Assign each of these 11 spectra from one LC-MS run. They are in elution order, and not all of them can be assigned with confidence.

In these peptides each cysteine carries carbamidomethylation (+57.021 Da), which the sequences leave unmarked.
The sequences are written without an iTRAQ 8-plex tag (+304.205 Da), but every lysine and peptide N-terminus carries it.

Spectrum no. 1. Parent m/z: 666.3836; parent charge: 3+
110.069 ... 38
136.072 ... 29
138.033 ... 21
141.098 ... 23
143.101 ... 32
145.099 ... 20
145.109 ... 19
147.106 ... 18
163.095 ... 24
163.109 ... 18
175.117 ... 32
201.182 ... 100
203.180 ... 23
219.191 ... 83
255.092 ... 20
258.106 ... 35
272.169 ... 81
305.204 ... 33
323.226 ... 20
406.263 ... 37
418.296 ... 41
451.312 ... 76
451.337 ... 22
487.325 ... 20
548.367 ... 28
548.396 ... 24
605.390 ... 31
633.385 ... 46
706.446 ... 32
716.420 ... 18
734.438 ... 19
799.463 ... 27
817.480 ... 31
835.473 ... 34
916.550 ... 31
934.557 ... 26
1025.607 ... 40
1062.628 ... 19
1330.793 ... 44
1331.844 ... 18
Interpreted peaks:
451.31 y1
633.39 b3
406.26 b1
835.47 b5
706.45 y4
916.55 b6-H2O
605.39 y3
817.48 b5-H2O
548.37 y2
934.56 b6
487.33 b2-H2O
1062.63 b7
734.44 b4
716.42 b4-H2O
Proposed sequence: TVQTTVQEVTGPK via the M+1 peak
Confidence in the match: probable
Competing matches: n/a
Monoisotopic mass: 1995.1462 Da; Intensity explained: 34%; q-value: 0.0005; Organism: Arachis hypogaea; Precursor neutral mass: 1996.129 Da (M+1 peak)

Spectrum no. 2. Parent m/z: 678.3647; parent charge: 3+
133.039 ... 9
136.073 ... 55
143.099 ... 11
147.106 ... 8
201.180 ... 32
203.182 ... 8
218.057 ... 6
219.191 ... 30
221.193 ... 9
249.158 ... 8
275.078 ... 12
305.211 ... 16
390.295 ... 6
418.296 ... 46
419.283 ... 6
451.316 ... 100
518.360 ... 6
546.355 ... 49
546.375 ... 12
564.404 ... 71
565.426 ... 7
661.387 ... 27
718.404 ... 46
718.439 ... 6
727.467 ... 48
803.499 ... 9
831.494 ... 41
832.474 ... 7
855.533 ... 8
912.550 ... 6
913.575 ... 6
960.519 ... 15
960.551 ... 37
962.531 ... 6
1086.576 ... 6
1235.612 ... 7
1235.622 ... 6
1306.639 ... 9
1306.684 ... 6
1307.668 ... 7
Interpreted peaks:
451.32 y1
564.40 y2
546.36 b2
727.47 y3
718.40 b4
418.30 b1
831.49 b5
661.39 b3
305.21 intact tag
960.52 b6
803.50 a5
855.53 y5
218.06 int(CG)
390.30 a1
518.36 a2
912.55 y6
Proposed sequence: LQN(+0.98)GLECGGAYLK via the M+1 peak
Confidence in the match: probable
Competing matches: n/a
Monoisotopic mass: 2031.0920 Da; Intensity explained: 61%; Precursor neutral mass: 2032.072 Da (M+1 peak)

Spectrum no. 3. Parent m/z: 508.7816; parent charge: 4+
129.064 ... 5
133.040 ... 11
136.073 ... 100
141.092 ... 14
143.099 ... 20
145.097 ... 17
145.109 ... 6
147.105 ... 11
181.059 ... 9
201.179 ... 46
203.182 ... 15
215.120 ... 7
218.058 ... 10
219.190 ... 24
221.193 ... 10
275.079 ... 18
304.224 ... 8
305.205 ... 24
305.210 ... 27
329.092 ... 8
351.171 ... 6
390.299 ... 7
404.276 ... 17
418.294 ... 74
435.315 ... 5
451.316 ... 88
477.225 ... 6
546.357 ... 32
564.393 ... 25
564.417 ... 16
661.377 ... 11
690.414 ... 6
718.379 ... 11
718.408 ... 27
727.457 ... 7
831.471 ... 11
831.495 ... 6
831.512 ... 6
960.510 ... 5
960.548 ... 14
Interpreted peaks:
136.07 immonium Y
451.32 y1
418.29 b1
546.36 b2
305.21 intact tag
718.41 b4
564.39 y2
275.08 int(CGG)
960.55 b6
661.38 b3
218.06 int(CG)
390.30 a1
727.46 y3
831.50 b5
129.06 int(GA)
Proposed sequence: LQN(+0.98)GLECGGAYLK
Confidence in the match: secure
Competing matches: n/a
Monoisotopic mass: 2031.0920 Da; Error: +2.6 ppm; Intensity explained: 59%; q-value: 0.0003; Precursor neutral mass: 2031.097 Da

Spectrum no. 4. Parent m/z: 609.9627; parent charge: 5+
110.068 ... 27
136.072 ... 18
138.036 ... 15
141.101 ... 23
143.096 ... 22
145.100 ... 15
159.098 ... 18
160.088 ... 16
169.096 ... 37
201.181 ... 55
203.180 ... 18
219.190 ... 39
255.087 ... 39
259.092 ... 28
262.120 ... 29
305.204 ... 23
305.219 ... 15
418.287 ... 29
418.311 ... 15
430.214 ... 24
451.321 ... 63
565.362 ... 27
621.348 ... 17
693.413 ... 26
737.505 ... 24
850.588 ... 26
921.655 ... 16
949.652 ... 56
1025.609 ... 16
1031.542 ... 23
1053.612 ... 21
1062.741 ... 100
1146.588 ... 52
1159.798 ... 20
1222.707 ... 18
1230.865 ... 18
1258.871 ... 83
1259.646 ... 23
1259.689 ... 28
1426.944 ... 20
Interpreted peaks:
1062.74 b4
1258.87 b6
451.32 y1
949.65 b3
1146.59 y9
169.10 int(PA)
565.36 y2
110.07 immonium H
850.59 b2
693.41 y4
737.51 b1
141.10 int(PA-CO)
1031.54 y8
1259.65 y10
1159.80 b5
1426.94 b8
1230.87 a6
921.66 a3
Proposed sequence: KLVLPVPAFNVIN(+0.98)GGSHAGNK
Confidence in the match: probable
Competing matches: n/a
Monoisotopic mass: 3044.7903 Da; Error: -4.3 ppm; Intensity explained: 56%; Precursor neutral mass: 3044.777 Da

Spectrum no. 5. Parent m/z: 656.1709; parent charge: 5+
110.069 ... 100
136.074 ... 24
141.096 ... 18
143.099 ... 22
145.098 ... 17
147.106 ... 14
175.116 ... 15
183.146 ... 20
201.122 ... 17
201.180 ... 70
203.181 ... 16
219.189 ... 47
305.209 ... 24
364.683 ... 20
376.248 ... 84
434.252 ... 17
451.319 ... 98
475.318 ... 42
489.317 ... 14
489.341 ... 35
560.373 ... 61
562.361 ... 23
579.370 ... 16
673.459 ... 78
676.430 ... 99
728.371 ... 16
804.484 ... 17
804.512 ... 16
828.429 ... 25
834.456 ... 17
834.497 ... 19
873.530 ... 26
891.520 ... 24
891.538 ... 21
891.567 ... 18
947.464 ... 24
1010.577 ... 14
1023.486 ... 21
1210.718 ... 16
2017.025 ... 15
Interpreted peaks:
110.07 immonium H
676.43 y3
451.32 y1
376.25 b1
673.46 b4
560.37 b3
489.34 b2
873.53 b6-H2O
891.52 b6
562.36 y2-NH3
804.48 b5
579.37 y2
2017.03 b17-NH3
1010.58 b7-H2O
Proposed sequence: AIAIMSHPIPNTGDSHSVQIILPQK via the M+1 peak
Confidence in the match: favoured
Competing matches: AIAIMSHPIPN(+0.98)TGDSHSVQIILPQK, outside chance
The 1 Da shift has two readings: isotope or deamidation.
Precursor neutral mass: 3275.818 Da (M+1 peak)

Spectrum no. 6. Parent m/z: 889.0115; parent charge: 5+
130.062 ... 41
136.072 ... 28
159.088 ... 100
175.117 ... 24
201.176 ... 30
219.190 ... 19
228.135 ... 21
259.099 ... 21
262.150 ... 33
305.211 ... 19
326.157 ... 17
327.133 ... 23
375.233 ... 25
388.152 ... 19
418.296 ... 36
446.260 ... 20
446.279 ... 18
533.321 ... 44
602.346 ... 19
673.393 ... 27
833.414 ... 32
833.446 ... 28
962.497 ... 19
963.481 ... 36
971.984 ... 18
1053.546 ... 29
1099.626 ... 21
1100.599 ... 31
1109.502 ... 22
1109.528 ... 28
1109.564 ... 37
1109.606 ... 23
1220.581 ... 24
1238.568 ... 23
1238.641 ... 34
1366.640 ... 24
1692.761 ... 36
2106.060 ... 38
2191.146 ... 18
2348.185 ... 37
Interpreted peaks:
533.32 b2
2106.06 b16
2348.19 b18
418.30 b1
963.48 b15-NH3²⁺
1692.76 y15
262.15 y2
1100.60 b7
1053.55 b16²⁺
1109.53 y10
833.45 y8
673.39 y7
375.23 y3
175.12 y1
1220.58 y11-H2O
1366.64 y12
1238.57 y11
228.14 int(AGV)
305.21 intact tag
446.28 y4
971.98 b15²⁺
Proposed sequence: LN(+0.98)AQRPDNRIESEGGYIETWNPNN(+0.98)QEFECAGVALSR
Confidence in the match: outside chance
Competing matches: LN(+0.98)AQRPDNRLESEGGYIETWNPNN(+0.98)QEFECAGVALSR, outside chance; LN(+0.98)AQRPDNRIESEGGYIETWNPN(+0.98)NQEFECAGVALSR, outside chance
Precursor neutral mass: 4440.021 Da

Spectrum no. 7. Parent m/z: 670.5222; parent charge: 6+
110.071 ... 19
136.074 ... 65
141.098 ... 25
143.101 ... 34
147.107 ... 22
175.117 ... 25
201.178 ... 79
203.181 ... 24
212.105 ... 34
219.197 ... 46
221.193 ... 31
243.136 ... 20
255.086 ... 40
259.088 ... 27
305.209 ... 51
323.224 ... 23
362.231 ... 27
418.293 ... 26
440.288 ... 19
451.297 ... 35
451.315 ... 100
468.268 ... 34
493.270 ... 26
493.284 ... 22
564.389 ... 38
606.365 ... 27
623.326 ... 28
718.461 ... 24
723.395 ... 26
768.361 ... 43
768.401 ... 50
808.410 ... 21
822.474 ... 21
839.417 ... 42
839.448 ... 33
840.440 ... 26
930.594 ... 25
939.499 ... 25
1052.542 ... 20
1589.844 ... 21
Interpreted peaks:
451.32 y1
136.07 immonium Y
305.21 intact tag
839.42 b5
564.39 y2
451.30 y5-H2O²⁺
468.27 b1
1589.84 y24²⁺
1052.54 b7
440.29 a1
Proposed sequence: YGQDAVNVGDEGGFAPNIQENKEGLELLK via the M+1 peak
Confidence in the match: outside chance
Competing matches: YGQDAVN(+0.98)VGDEGGFAPNIQENKEGLELLK, outside chance; YGQDAVNVGDEGGFAPN(+0.98)IQENKEGLELLK, outside chance; YGQDAVNVGDEGGFAPNIQEN(+0.98)KEGLELLK, outside chance
The 1 Da shift has two readings: isotope or deamidation.
Precursor neutral mass: 4017.090 Da (M+1 peak)

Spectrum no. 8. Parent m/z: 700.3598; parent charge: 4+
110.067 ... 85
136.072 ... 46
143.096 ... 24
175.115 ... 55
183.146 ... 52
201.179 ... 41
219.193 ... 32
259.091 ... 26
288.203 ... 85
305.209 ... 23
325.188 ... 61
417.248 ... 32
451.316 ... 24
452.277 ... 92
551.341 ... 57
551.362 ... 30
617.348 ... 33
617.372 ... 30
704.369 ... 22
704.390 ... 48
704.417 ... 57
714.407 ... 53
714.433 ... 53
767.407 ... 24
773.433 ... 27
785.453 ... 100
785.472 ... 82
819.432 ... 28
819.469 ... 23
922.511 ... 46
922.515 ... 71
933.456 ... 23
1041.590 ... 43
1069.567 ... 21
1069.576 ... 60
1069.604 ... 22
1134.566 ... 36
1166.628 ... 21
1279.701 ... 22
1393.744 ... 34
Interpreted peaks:
785.45 b4
452.28 b1
288.20 y2
325.19 int(PIN)
1069.58 b6
551.34 b2
714.41 b3
704.39 y6
922.51 b5
1393.74 b9
417.25 y3
617.37 y5
819.43 y7
767.41 b11-H2O²⁺
933.46 y8
1279.70 b8
1166.63 b7
Proposed sequence: FVYAHFPINASISNNN(+0.98)SSIEIR
Confidence in the match: probable
Competing matches: FVYAHFPINASISNN(+0.98)NSSIEIR, outside chance
Localization is not certain.
Monoisotopic mass: 2797.4342 Da; Error: -8.6 ppm; Intensity explained: 47%; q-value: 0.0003; Precursor neutral mass: 2797.410 Da

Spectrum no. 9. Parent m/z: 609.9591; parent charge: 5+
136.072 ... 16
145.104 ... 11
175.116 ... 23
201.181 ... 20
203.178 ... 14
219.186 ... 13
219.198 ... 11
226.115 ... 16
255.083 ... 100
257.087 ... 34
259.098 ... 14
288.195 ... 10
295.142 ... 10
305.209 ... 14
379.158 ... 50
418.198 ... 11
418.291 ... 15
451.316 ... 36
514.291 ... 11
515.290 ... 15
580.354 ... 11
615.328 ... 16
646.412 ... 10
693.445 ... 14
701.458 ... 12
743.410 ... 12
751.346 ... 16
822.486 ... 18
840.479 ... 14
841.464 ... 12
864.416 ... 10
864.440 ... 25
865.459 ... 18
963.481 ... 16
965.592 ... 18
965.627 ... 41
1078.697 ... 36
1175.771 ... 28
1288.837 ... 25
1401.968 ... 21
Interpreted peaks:
965.63 b3
1078.70 b4
1175.77 b5
1288.84 b6
175.12 y1
305.21 intact tag
701.46 b7²⁺
743.41 y6
514.29 y4
288.20 y2
Proposed sequence: KLN(+0.98)LPILPTTTIGSFPQTPELR
Confidence in the match: favoured
Competing matches: n/a
Precursor neutral mass: 3044.759 Da

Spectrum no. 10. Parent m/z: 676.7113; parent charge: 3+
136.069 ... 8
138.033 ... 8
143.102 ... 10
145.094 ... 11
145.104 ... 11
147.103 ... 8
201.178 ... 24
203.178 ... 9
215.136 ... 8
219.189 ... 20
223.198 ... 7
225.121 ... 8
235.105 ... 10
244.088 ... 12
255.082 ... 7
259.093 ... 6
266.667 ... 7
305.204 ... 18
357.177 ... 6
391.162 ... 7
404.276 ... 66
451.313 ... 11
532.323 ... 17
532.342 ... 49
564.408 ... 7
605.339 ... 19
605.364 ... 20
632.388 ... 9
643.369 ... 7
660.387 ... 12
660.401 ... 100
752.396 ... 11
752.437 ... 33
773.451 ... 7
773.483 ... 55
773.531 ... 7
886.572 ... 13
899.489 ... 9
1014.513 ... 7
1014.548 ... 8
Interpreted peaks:
660.40 b3
404.28 b1
773.48 b4
532.34 b2
752.44 y4
605.36 y3
886.57 b5
451.31 y1
899.49 y5
643.37 b3-NH3
1014.51 y6
391.16 int(QDF)
357.18 int(LQD)
Proposed sequence: VQQLLQDFFN(-17.03)GK
Confidence in the match: favoured
Competing matches: n/a
Precursor neutral mass: 2027.112 Da

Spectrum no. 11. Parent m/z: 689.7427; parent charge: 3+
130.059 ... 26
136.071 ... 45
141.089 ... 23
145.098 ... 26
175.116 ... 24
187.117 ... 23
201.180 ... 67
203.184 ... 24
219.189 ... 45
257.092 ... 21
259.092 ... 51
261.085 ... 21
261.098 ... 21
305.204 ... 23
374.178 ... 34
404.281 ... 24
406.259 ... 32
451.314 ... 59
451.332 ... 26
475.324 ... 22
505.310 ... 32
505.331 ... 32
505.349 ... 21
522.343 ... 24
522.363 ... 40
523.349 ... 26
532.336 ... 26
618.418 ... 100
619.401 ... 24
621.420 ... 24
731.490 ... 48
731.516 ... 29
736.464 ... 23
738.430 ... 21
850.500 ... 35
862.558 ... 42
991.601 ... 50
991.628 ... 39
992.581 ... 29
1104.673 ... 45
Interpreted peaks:
618.42 b3
451.31 y1
991.60 b6
731.49 b4
1104.67 b7
862.56 b5
522.36 y2
850.50 y5
374.18 int(IME)
505.33 b2
406.26 b1
621.42 y3
736.46 y4
Proposed sequence: TVLIMELINN(+0.98)VAK
Confidence in the match: probable
Competing matches: TVLIMELIN(+0.98)NVAK, outside chance
Localization is not certain.
Monoisotopic mass: 2066.2271 Da; Error: -10.1 ppm; Intensity explained: 42%; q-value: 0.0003; Precursor neutral mass: 2066.206 Da

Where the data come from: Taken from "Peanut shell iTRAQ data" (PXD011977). The analysed material came from Arachis hypogaea. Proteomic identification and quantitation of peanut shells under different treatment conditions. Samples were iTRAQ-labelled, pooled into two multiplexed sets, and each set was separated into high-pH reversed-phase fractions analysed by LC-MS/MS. Conditions of this sample: run type: fraction series; material: shell; extract: high-pH reversed-phase peptide fraction; itraq channels: mixed treatment conditions. Digestion of the proteins employed trypsin. Mass spectrometer used: TripleTOF 5600.